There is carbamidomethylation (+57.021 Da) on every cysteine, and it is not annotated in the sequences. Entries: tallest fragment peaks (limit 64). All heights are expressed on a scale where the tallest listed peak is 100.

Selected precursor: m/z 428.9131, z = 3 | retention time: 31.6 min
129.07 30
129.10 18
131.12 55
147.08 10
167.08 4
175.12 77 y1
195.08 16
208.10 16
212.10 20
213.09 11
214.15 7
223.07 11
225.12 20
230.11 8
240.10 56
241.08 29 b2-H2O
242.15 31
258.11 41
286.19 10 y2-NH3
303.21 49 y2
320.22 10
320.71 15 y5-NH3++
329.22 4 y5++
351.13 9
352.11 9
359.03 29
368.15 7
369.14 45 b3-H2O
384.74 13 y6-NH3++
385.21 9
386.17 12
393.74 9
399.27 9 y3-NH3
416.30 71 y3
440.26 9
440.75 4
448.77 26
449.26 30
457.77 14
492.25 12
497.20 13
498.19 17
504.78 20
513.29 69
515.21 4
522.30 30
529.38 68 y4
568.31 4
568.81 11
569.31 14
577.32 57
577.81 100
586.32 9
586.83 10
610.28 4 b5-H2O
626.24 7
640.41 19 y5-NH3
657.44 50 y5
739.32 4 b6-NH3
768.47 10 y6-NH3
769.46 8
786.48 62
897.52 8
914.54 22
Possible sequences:
1. EEQLQQILKR - almost certain
Modifications: none
Error: -1.8 ppm
Cleavages seen: 5 of 9
Source protein: CDK-activating kinase assembly factor MAT1 (MNAT1, P51948)
Protein positions: 168-177
Order taken from the database: E1-Q5

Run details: Sample source (organism): Homo sapiens. The peptides result from digestion with trypsin. Fragmentation used: HCD.